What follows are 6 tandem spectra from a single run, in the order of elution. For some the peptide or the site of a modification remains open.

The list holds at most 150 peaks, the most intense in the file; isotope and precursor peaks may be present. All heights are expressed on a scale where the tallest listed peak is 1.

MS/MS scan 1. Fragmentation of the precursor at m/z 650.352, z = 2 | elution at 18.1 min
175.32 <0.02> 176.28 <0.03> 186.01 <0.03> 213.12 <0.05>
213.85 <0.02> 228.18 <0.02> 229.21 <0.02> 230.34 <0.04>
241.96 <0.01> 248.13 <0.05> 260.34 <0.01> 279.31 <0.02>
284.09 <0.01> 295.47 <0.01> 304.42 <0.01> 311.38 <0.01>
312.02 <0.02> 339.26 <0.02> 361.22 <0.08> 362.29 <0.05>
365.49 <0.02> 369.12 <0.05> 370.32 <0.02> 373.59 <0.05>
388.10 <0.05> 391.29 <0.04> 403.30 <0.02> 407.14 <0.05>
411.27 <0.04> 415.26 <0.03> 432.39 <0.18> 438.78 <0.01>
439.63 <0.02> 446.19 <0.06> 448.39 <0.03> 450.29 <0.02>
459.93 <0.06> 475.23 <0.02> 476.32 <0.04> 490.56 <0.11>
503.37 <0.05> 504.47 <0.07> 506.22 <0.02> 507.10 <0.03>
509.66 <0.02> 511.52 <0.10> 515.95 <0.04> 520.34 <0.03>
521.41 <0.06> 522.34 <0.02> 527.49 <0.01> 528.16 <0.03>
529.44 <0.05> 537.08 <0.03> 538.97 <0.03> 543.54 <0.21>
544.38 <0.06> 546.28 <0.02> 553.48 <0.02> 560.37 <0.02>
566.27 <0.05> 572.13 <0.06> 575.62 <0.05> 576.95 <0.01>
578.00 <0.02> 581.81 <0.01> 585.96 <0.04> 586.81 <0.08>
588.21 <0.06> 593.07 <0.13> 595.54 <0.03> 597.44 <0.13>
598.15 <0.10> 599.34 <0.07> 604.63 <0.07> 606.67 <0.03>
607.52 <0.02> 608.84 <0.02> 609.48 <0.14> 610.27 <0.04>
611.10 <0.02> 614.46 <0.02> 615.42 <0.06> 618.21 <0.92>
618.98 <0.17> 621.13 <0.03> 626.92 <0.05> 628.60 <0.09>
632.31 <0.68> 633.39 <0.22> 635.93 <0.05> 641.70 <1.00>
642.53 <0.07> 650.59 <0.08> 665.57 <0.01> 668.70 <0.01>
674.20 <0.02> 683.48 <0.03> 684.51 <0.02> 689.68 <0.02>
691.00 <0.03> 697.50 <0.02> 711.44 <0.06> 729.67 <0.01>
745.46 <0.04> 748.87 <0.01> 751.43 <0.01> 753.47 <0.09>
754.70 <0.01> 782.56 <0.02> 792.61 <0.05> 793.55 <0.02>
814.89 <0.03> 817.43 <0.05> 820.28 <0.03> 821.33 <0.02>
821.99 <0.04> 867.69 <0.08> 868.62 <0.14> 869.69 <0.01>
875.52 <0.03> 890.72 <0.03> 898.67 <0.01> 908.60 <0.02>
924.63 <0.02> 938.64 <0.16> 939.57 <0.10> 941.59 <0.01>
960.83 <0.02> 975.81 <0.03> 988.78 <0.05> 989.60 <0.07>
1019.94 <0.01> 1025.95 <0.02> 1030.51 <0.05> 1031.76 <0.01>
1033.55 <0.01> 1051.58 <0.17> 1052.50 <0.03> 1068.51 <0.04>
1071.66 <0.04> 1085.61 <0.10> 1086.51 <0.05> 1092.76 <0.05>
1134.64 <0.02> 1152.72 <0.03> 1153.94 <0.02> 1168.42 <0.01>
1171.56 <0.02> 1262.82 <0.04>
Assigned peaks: 543.54 -> y10(2+) | 432.39 -> y4 or b4 | 1051.58 -> b10 | 938.64 -> y9 or b9 | 593.07 -> y11(2+) | 1085.61 -> y10 | 753.47 -> y7 | 867.69 -> y8 or b8 | 529.44 -> b5-NH3 | 1086.51 -> y10+i | 248.13 -> y2 | 503.37 -> y5 | 683.48 -> b6 | 1152.72 -> b11 | 1052.50 -> b10+i | 684.51 -> b6+i
Interpretation: NVM(ox)ANHIAAITK at M+1 (99%)
Chemical formula: C55H95N17O17S
Calculated mass: 1297.6813 Da
Matched intensity: 16%
Residues whose order the peaks leave open: M3-N5, A8-I10

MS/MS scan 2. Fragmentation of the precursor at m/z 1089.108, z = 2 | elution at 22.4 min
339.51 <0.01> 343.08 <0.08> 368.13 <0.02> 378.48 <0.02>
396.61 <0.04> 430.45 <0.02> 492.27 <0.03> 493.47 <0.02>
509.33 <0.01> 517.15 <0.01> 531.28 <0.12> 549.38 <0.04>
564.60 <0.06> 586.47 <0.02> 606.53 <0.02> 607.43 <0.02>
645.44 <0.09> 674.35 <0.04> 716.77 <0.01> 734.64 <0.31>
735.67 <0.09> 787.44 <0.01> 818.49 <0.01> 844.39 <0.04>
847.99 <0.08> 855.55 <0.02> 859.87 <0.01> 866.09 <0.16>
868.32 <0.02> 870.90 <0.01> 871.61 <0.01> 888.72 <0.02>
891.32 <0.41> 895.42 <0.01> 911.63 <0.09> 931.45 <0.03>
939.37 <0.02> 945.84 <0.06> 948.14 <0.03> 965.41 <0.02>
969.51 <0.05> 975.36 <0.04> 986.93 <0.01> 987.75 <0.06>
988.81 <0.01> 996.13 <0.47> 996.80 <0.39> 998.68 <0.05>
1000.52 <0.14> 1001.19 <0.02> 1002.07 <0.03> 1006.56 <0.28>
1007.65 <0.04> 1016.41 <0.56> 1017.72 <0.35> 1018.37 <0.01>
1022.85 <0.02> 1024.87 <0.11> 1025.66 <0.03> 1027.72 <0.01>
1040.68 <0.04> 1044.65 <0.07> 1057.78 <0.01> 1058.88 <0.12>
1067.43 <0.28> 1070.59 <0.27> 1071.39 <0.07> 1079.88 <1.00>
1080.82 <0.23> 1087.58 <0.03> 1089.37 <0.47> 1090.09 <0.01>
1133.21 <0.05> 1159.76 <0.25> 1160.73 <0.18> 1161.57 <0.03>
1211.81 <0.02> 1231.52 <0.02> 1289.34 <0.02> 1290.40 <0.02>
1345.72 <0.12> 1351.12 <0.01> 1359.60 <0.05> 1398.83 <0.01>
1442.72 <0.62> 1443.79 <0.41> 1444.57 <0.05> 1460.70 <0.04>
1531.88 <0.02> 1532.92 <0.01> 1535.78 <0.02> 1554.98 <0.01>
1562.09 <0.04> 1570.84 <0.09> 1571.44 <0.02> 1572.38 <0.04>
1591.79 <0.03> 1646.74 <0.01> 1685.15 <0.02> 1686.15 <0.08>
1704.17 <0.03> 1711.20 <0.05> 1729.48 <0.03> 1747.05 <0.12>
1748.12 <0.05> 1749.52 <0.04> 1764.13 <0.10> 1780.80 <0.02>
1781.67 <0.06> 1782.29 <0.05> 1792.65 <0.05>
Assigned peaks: 1079.88 -> precursor-H2O(2+) | 1442.72 -> y14 | 996.13 -> y19(2+) | 891.32 -> y17(2+) | 1443.79 -> y14+i | 1017.72 -> y10 | 734.64 -> b7 | 1159.76 -> b11 | 1160.73 -> b11+i | 1000.52 -> y10-NH3 | 1345.72 -> y13 | 1747.05 -> b17 | 531.28 -> y5 | 1764.13 -> y17-NH3 | 735.67 -> b7+i | 1570.84 -> y15 | 645.44 -> y6 | 1044.65 -> b10 | 945.84 -> b9 | 1748.12 -> b17+i | 1460.70 -> b14 | 378.48 -> b4-H2O
Interpretation: GKPLPLKPNVDEATANTPSVK at M+1 (99%)
Chemical formula: C96H162N26O31
Calculated mass: 2175.1899 Da
Matched intensity: 50%
Residues whose order the peaks leave open: G1-K2, P3-L4, P5-L6, E12-T14, P18-K21

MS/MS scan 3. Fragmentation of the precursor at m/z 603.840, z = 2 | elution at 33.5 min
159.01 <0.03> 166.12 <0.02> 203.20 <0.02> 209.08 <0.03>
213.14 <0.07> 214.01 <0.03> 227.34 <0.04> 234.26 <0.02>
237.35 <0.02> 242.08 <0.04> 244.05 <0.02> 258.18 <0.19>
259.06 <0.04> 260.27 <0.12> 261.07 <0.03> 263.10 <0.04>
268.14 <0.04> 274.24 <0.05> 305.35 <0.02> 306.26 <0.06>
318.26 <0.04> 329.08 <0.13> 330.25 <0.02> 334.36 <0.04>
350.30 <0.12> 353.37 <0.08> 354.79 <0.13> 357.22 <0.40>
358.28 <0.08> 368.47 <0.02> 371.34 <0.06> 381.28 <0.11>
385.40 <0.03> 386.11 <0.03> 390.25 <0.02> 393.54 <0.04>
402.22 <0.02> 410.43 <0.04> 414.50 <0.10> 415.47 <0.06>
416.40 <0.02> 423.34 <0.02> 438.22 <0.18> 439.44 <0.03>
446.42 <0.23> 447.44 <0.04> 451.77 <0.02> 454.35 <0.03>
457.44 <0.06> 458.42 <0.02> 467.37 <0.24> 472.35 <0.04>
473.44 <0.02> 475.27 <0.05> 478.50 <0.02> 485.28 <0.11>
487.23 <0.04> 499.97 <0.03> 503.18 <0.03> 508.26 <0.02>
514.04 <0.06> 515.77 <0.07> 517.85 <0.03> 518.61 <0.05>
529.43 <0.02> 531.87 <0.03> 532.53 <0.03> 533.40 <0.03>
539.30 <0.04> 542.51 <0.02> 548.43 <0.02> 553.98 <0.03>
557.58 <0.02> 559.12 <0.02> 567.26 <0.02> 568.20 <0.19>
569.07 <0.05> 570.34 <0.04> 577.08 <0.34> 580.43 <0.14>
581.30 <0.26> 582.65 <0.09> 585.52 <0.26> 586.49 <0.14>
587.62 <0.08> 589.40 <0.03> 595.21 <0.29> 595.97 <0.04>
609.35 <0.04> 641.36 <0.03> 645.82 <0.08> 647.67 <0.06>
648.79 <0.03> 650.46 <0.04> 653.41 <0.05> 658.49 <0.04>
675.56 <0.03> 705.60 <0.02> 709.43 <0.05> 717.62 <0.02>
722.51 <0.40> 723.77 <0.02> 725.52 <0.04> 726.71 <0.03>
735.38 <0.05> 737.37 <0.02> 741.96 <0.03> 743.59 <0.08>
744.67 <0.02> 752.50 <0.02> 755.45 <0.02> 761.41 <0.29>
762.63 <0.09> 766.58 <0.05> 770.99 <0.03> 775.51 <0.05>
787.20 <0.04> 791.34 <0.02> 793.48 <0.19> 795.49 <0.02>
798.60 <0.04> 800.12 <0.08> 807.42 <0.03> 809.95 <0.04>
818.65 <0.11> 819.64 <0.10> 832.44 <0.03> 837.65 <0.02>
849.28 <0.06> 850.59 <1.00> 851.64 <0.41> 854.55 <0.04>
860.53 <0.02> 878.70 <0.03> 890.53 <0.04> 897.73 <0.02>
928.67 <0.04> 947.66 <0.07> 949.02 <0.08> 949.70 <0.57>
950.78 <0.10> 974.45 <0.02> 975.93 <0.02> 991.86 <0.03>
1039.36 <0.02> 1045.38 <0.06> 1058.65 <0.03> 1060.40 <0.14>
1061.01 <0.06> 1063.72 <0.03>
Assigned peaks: 850.59 -> y8 | 949.70 -> y9 | 851.64 -> y8+i | 722.51 -> y6 | 357.22 -> b4 | 761.41 -> b8 | 595.21 -> precursor-H2O(2+) | 467.37 -> b6-H2O | 446.42 -> y4 | 793.48 -> y7 | 258.18 -> b3 | 580.43 -> b7-H2O | 1060.40 -> b11 | 260.27 -> y2 | 818.65 -> b9 | 485.28 -> b6 | 950.78 -> y9+i | 414.50 -> b5 | 743.59 -> b8-H2O | 358.28 -> b4+i | 947.66 -> b10 | 775.51 -> y7-H2O | 447.44 -> y4+i | 609.35 -> y5 | 744.67 -> b8-H2O+i
Interpretation: SGLVGAIYGEIK (99%)
Chemical formula: C55H91N13O17
Calculated mass: 1205.6656 Da
Matched intensity: 47%
Residues whose order the peaks leave open: S1-L3

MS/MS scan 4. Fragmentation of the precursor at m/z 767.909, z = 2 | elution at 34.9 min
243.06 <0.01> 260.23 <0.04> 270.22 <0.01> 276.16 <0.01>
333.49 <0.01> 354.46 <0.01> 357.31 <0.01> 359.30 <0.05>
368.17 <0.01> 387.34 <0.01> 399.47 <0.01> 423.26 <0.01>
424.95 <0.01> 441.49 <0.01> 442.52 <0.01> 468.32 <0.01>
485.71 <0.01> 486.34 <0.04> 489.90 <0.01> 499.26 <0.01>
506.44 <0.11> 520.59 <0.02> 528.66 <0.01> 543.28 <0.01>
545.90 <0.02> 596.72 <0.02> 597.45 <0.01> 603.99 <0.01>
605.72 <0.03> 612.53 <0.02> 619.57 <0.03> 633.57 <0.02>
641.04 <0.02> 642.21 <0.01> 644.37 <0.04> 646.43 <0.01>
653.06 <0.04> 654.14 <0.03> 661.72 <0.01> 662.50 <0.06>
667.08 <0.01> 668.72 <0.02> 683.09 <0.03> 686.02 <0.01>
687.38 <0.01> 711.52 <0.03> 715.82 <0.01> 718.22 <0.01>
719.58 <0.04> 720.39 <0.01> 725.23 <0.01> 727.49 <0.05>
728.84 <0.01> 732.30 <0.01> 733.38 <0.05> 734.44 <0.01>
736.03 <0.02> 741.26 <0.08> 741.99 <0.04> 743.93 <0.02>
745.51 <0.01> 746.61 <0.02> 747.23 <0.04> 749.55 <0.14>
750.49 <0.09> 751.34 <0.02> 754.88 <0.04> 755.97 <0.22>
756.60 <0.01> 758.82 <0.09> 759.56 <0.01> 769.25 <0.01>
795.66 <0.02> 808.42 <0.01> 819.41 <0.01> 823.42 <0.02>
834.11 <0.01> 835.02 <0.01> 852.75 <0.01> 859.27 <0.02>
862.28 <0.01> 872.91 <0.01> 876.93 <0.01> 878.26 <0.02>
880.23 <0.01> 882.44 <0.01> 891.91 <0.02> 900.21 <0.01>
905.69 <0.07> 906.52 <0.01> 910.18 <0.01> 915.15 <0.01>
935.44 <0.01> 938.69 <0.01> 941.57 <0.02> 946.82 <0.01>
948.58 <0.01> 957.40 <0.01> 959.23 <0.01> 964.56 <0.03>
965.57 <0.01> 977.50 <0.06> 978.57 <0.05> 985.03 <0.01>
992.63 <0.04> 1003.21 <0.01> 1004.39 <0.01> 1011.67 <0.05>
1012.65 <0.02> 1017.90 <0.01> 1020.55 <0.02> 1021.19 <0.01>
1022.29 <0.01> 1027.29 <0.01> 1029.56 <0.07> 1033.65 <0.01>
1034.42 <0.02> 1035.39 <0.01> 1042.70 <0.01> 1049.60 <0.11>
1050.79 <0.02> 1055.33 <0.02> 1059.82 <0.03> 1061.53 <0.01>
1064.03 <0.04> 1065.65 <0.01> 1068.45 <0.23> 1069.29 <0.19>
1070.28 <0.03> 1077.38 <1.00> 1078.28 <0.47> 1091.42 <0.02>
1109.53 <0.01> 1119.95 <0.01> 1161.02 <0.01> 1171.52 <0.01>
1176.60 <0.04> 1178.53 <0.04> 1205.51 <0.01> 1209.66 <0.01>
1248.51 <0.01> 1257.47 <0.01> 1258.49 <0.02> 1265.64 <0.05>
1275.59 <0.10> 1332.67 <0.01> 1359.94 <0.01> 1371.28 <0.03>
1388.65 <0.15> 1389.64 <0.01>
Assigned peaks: 1388.65 -> b13 | 1049.60 -> y10 | 506.44 -> y4 | 1275.59 -> b12 | 758.82 -> precursor-H2O(2+) | 905.69 -> y8 | 1029.56 -> b10 | 1265.64 -> y12 | 359.30 -> y3 | 733.38 -> y6 | 1176.60 -> b11 | 260.23 -> y2 | 486.34 -> b4 | 992.63 -> y9 | 619.57 -> y5 | 1050.79 -> y10+i | 734.44 -> y6+i | 1389.64 -> b13+i | 906.52 -> y8+i
Interpretation: RISEGSGDNIFVIK (90%)
Chemical formula: C67H111N19O22
Calculated mass: 1533.8151 Da
Matched intensity: 20%
Residues whose order the peaks leave open: R1-I2, S3-E4, G7-D8

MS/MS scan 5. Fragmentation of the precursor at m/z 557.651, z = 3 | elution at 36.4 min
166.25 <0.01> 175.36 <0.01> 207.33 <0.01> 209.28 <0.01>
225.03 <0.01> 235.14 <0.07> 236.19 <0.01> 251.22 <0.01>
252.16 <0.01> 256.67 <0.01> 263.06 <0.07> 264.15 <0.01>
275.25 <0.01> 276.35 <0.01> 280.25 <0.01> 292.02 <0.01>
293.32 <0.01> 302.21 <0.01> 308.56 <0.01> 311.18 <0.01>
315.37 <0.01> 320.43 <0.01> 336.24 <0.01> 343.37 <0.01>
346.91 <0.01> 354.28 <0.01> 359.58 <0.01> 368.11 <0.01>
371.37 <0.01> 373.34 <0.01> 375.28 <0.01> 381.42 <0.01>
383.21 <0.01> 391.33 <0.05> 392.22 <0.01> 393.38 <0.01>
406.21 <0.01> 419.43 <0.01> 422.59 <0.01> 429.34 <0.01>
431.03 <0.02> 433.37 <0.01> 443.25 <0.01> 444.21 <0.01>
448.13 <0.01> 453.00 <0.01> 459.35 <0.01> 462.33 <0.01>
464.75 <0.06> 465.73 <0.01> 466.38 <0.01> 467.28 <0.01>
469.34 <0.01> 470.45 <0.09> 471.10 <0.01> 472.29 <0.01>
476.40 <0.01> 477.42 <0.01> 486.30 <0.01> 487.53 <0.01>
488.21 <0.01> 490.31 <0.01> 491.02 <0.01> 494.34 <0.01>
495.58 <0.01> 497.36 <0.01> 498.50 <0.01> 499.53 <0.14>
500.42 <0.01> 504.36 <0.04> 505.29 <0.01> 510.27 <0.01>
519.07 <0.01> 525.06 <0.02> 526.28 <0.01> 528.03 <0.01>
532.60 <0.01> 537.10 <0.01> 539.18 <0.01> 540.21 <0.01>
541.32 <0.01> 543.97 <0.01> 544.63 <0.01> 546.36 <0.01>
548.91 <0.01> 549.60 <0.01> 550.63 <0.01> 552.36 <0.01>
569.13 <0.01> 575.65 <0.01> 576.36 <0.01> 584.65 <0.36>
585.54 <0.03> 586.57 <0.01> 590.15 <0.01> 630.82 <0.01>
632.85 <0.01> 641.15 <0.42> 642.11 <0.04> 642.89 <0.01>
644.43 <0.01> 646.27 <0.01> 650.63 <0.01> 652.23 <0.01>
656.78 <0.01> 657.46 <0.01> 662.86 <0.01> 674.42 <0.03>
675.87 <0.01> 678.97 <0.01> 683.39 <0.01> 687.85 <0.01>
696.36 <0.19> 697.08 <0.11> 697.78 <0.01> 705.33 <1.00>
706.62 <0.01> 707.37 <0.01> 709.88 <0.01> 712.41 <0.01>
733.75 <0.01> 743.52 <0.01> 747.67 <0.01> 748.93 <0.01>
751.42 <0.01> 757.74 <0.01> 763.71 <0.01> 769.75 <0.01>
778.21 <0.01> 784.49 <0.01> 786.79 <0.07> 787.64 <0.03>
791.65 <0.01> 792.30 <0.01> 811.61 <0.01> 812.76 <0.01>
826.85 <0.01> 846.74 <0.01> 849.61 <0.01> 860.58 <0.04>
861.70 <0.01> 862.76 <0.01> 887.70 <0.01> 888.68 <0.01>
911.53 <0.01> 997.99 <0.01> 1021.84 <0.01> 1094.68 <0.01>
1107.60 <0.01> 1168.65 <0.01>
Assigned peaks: 705.33 -> y12(2+) | 641.15 -> y11(2+) | 584.65 -> y10(2+) | 696.36 -> y12-NH3(2+) or y12-H2O(2+) | 499.53 -> y8(2+) | 470.45 -> y12(3+) | 786.79 -> y13(2+) | 263.06 -> b2 | 235.14 -> a2 | 391.33 -> b3 | 504.36 -> b4 | 860.58 -> y7 | 674.42 -> b6 | 431.03 -> y7(2+) | 525.06 -> y13(3+) | 505.29 -> b4+i | 392.22 -> b3+i | 861.70 -> y7+i
Interpretation: VYQIGLHPLTNFLR (90%)
Chemical formula: C79H123N21O19
Calculated mass: 1669.9304 Da
Matched intensity: 80%
Residues whose order the peaks leave open: G5-L6, P8-R14

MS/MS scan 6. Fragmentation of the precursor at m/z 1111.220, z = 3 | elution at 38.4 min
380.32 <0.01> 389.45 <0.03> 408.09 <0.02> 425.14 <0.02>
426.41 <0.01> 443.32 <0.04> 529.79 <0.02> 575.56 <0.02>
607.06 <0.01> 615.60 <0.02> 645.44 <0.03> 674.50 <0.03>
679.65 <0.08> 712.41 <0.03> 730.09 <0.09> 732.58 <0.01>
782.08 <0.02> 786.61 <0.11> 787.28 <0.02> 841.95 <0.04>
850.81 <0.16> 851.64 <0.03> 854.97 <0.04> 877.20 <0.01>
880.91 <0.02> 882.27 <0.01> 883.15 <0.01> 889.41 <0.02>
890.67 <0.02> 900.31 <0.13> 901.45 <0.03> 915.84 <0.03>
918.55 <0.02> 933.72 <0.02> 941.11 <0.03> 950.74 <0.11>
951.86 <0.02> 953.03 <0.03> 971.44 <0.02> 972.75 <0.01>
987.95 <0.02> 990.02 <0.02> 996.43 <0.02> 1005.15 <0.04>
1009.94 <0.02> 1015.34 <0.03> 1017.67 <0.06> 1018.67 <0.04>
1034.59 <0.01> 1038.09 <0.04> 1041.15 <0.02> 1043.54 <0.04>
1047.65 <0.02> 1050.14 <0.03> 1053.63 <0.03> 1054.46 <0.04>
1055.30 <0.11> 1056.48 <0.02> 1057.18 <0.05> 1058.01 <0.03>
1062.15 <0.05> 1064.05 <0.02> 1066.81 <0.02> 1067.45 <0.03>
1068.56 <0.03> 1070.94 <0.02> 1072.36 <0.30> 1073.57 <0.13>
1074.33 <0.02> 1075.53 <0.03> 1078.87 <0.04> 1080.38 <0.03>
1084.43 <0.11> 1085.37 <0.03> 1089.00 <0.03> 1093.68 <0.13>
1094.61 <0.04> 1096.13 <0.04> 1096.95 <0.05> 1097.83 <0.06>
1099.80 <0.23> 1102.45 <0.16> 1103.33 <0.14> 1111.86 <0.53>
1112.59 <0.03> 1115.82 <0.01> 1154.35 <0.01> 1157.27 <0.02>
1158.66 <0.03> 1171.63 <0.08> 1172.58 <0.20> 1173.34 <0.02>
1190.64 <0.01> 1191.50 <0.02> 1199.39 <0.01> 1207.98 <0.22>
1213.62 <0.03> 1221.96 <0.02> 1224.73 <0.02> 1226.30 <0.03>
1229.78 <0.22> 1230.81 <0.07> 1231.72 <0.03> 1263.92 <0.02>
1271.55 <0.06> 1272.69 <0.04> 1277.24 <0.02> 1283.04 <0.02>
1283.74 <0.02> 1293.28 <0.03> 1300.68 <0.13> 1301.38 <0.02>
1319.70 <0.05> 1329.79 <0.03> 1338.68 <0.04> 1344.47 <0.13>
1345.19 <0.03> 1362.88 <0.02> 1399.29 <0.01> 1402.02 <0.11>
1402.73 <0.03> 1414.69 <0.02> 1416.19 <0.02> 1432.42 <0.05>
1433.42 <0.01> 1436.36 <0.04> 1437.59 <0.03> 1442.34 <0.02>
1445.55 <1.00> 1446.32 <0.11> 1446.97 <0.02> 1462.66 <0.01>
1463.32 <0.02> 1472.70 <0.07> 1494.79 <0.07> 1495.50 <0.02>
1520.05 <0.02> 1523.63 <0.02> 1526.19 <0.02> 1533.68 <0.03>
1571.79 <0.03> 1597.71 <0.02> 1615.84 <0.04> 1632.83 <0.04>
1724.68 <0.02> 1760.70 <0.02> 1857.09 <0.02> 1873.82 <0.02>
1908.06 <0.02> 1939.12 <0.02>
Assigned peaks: 1445.55 -> y27(2+) | 1072.36 -> y19(2+) | 1207.98 -> y22(2+) | 1229.78 -> y11 | 1172.58 -> y21(2+) or b13-NH3 | 1102.45 -> b12 | 850.81 -> y15(2+) | 1300.68 -> y24(2+) | 900.31 -> y16(2+) or b10-H2O | 1344.47 -> y25(2+) | 1084.43 -> b12-H2O | 950.74 -> y17(2+) | 1402.02 -> y26(2+) | 786.61 -> y14(2+) | 730.09 -> y13(2+) | 1230.81 -> y11+i | 1494.79 -> y28(2+) | 1017.67 -> y9 | 1632.83 -> b17 | 1018.67 -> y9+i | 443.32 -> b5 | 1329.79 -> b26(2+) | 1533.68 -> b16 | 674.50 -> y6 | 645.44 -> b7 | 389.45 -> y3 | 425.14 -> b5-H2O
Interpretation: N(deam)GNGVSDSGEALSGWTVQITKPDQSQVSVLTR (65%) or NGN(deam)GVSDSGEALSGWTVQITKPDQSQVSVLTR (30%)
Localization is not certain.

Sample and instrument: Sample details: organism: bioreactor sludge metagenome; material: anaerobic bioreactor sludge; extract: SDS-PAGE gel fraction, trypsin digest; method: nanoLC-MS/MS, LTQ-Orbitrap. Peptides were generated by digestion with trypsin. Fragmentation | CID. MS2 resolution: low (0.5 m/z tolerance).